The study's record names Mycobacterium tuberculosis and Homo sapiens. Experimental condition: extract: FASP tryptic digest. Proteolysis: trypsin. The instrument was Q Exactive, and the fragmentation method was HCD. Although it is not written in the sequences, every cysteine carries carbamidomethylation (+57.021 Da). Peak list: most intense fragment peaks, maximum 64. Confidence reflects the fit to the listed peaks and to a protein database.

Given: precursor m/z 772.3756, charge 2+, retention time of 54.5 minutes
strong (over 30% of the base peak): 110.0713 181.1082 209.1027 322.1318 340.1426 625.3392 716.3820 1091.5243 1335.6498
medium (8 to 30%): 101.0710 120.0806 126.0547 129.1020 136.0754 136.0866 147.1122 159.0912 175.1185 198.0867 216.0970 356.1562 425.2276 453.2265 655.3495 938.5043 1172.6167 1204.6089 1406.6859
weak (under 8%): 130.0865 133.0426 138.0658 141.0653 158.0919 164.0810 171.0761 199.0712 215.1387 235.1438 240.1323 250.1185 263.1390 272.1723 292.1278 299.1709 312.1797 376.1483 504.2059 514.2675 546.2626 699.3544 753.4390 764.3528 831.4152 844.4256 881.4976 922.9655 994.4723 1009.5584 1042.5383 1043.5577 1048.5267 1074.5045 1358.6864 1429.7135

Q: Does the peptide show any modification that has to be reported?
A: Nope.

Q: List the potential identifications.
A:
  HAMLPYDQYLHR | near certain, 99%

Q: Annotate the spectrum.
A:
* 175.1185 = y1 +R
* 312.1797 = y2 +H
* 716.3820 = y5 +QYL
* 831.4152 = y6 +D
* 994.4723 = y7 +Y
* 1091.5243 = y8 +P
* 546.2626 = y8^2
* 1204.6089 = y9 +L
* 1335.6498 = y10 +M
* 1406.6859 = y11 +A
* 209.1027 = b2 +HA
* 340.1426 = b3 +M
* 453.2265 = b4 +L
* 158.0919 = y1-17
* 699.3544 = y5-17
* 1074.5045 = y8-17
* 322.1318 = b3-18
* 181.1082 = a2
* 292.1278 = int(QY)
* 376.1483 = int(PYD)
* 504.2059 = int(PYDQ)
* 101.0710 = immonium Q
* 110.0713 = immonium H
* 136.0754 = immonium Y

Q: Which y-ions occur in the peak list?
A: y1, y2, y5, y6, y7, y8, y9, y10 and y11.

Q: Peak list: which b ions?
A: b2, b3 and b4.

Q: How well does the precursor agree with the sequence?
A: Since the calculated m/z is 772.3774, the error works out to -2.3 ppm.